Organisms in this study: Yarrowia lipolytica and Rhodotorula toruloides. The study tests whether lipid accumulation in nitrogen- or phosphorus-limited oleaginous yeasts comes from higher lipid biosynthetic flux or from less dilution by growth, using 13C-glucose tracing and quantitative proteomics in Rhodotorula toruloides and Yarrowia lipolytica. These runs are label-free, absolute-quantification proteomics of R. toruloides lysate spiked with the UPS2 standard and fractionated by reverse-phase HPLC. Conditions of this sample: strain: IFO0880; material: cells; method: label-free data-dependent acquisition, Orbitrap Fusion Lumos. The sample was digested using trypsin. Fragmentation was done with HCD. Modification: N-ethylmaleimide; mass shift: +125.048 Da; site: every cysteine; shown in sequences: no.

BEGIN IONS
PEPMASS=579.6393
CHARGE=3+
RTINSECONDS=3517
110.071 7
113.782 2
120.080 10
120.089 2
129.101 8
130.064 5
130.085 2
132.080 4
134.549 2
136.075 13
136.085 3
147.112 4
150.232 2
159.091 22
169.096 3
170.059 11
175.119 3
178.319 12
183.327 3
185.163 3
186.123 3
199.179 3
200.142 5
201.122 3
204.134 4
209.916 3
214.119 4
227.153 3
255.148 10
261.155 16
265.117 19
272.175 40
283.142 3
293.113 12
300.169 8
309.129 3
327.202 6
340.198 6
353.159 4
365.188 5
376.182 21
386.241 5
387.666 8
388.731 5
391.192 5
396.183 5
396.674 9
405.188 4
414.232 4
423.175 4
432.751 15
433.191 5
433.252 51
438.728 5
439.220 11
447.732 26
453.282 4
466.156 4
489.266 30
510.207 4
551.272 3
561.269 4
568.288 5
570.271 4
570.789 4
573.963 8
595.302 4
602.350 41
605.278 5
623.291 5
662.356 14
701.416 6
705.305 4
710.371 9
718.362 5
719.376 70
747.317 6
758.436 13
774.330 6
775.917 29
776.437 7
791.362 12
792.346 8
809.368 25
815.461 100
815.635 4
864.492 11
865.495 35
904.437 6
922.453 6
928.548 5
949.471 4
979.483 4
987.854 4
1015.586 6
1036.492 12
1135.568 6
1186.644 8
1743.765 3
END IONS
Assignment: WIGGHGNSIGGVIIDGGK (firm)
Modifications: none; Formula: C77H121N23O23; Error: -2.6 ppm; Intensity explained: 59%; Cleavages seen: 15 of 17; Species: Rhodotorula toruloides; Measured neutral mass: 1735.896 Da
Interpreted peaks: 110.071 [H immonium] | 129.101 [y1-H2O] | 130.085 [y1-NH3] | 147.112 [y1] | 159.091 [W immonium] | 186.123 [y2-H2O] | 201.122 [internal-SI] | 204.134 [y2] | 214.119 [internal-GGV] | 261.155 [y3] | 272.175 [a2] | 300.169 [b2] | 309.129 [internal-HGN] | 327.202 [internal-IGGV] | 353.159 [b7-NH3^2] | 376.182 [y4] | 396.183 [b8-H2O^2] | 396.674 [b8-NH3^2] | 405.188 [b8^2] | 489.266 [y5] | 551.272 [b5] | 568.288 [b12^2] | 573.963 [parent-NH3^3] | 602.350 [y6] | 662.356 [y14^2] | 701.416 [y7] | 705.305 [b7-NH3] | 710.371 [y16-H2O^2] | 719.376 [y16^2] | 758.436 [y8] | 775.917 [y17^2] | 791.362 [b8-H2O] | 792.346 [b8-NH3] | 809.368 [b8] | 815.461 [y9] | 904.437 [b9-H2O] | 922.453 [b9] | 928.548 [y10] | 979.483 [b10] | 1015.586 [y11] | 1036.492 [b11] | 1135.568 [b12] | 1186.644 [y13]